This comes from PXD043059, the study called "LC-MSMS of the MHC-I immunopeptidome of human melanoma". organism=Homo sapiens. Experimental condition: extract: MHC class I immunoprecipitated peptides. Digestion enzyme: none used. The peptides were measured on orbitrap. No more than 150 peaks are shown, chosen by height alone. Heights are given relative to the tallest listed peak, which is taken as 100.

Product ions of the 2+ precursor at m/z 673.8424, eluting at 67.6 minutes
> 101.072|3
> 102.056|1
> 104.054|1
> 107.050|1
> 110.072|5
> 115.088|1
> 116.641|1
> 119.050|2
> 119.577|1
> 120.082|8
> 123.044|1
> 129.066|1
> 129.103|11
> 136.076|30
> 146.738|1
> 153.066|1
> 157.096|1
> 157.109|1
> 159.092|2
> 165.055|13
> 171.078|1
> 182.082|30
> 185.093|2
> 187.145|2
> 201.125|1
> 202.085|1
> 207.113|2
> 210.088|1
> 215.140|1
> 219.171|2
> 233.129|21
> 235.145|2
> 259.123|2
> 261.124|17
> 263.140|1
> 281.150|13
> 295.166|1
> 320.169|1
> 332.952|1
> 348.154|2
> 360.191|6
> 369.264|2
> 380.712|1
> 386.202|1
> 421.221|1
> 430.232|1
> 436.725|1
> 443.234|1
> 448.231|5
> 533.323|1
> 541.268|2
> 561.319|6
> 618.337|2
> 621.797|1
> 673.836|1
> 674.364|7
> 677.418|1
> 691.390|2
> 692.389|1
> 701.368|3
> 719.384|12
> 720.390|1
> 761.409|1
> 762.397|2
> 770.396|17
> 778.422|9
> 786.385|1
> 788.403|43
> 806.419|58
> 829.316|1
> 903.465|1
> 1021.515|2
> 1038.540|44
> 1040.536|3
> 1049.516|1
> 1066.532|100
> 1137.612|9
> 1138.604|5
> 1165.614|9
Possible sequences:
1) RYQLGTSPYVY [99%]
Precursor error: +2.7 ppm
Intensity explained: 79%
Cleavages seen: 9 of 10
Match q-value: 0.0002
Annotation: 182.082 is y1; 281.150 is y2; 541.268 is y4; 320.169 is b2; 448.231 is b3; 561.319 is b4; 618.337 is b5; 719.384 is b6; 360.191 is b6++; 806.419 is b7; 903.465 is b8; 1066.532 is b9; 1165.614 is b10; 263.140 is y2-H2O; 701.368 is b6-H2O; 788.403 is b7-H2O; 443.234 is b8-H2O++; 1049.516 is b9-NH3; 533.323 is a4; 691.390 is a6; 778.422 is a7; 1038.540 is a9; 1137.612 is a10; 157.096 is int SP-CO; 185.093 is int SP; 233.129 is int PY-CO; 261.124 is int PY; 348.154 is int SPY; 101.072 is Q immonium; 136.076 is Y immonium; 692.389 is a6 iso1; 720.390 is b6 iso1